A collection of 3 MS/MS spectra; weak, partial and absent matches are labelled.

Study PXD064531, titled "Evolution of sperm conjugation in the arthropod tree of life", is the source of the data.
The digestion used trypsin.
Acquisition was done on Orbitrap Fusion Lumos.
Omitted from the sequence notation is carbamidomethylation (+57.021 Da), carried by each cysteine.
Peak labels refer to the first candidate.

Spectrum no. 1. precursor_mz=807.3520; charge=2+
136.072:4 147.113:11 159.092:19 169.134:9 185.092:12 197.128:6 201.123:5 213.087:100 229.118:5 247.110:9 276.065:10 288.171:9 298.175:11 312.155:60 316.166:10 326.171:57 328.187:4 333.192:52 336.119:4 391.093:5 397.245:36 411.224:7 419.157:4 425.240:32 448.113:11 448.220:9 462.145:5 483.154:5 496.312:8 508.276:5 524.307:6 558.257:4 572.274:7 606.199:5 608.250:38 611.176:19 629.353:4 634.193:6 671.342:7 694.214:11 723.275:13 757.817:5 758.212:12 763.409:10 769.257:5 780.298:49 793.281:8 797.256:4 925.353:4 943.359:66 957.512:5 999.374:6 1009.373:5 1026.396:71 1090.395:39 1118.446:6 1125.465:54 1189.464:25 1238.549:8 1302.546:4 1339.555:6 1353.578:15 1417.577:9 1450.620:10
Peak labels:
ion	m/z
y1	147.113
y2	333.192
y3	448.220
y4	608.250
y5	723.275
y6	780.298
y7	943.359
y8	1090.395
y9	1189.464
y10	1302.546
y11	1417.577
y12^2	757.817
b2	197.128
b3	312.155
b4	425.240
b5	524.307
b6	671.342
y2-NH3	316.166
y7-H2O	925.353
y8-CH4SO	1026.396
y9-CH4SO	1125.465
y10-CH4SO	1238.549
y11-CH4SO	1353.578
y12-CH4SO	1450.620
a2	169.134
a4	397.245
a5	496.312
internal PD-CO	185.092
internal DI-CO	201.123
internal PD	213.087
internal DI	229.118
internal VM[Oxidation]	247.110
internal DC	276.065
internal PDI	326.171
internal DIV	328.187
internal YGD	336.119
internal DCD	391.093
internal GDCD	448.113
internal CDW	462.145
internal M[Oxidation]YGD	483.154
internal PDIVM[Oxidation]	572.274
imm(W)	159.092
Candidate: VPDIVM[Oxidation]YGDCDWK 0.99
Mass error: -0.4 ppm
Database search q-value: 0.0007
Stretches of unproven order: none

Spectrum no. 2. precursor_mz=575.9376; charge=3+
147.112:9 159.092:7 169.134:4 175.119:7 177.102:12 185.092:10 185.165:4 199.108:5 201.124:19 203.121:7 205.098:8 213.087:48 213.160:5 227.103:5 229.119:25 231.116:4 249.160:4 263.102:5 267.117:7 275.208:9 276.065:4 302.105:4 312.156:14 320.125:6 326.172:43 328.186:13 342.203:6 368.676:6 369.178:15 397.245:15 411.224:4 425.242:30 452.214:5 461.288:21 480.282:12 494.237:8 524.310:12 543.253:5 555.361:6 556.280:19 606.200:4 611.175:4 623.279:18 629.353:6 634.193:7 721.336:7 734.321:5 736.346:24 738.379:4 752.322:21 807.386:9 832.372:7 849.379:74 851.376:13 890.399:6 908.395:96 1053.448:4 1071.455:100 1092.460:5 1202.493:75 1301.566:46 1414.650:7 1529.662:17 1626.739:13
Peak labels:
ion	m/z
y1	147.112
y2	275.208
y3	461.288
y5	736.346
y5^2	368.676
y6	851.376
y7	908.395
y8	1071.455
y9	1202.493
y10	1301.566
y11	1414.650
y12	1529.662
y13	1626.739
b3	312.156
b4	425.242
b5	524.310
y8-H2O	1053.448
a2	169.134
a4	397.245
internal PD-CO	185.092
internal IV-CO	185.165
internal DI-CO	201.124
internal VM-CO	203.121
internal PD	213.087
internal IV	213.160
internal DI	229.119
internal VM	231.116
internal DC	276.065
internal PDI	326.172
internal DIV	328.186
internal PDIVM	556.280
imm(W)	159.092
Candidate: VPDIVMYGDCDWKK 0.80; alternatively IPDVVMYGDCDWKK 0.20

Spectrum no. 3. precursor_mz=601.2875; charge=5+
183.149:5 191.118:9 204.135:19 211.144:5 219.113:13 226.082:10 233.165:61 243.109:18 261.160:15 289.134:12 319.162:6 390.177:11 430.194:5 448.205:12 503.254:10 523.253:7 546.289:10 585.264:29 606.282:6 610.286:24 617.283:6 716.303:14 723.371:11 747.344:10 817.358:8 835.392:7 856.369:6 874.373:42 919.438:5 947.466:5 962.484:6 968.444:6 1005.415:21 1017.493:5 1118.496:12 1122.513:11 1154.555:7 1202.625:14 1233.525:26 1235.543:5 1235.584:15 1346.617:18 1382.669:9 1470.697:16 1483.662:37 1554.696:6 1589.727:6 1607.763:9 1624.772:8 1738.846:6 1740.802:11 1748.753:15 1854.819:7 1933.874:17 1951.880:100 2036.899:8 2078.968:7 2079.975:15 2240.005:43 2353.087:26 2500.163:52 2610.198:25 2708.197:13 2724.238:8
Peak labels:
ion	m/z
y2	204.135
y3	319.162
y4	448.205
y5	585.264
y6	716.303
y7	817.358
y8	874.373
y9	1005.415
y10	1118.496
y11	1233.525
y12	1346.617
y13	1483.662
y14	1554.696
y16	1854.819
y17	1951.880
y18	2079.975
y19	2240.005
y19^3	747.344
y20	2353.087
y21	2500.163
b2	261.160
y4-H2O	430.194
y8-H2O	856.369
y17-H2O	1933.874
y22-H2O	2610.198
y23-H2O	2724.238
a2	233.165
internal NQ	243.109
internal CK	289.134
internal NQF	390.177
internal PNWAH	606.282
Candidate: FLNQFICKPNWAHIDLMGTMHEDGK 0.99
Mass error: -0.9 ppm
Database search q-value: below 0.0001
Stretches of unproven order: F1-L2, N3-Q4, N10-W11, G24-K25
Probable co-eluting peptide: AFIPLYENMLSGTAM[Oxidation]K, charge 3, m/z 601.30; its peaks: b2 219.113, y5 523.253, y6 610.286, y7 723.371, y13 1470.697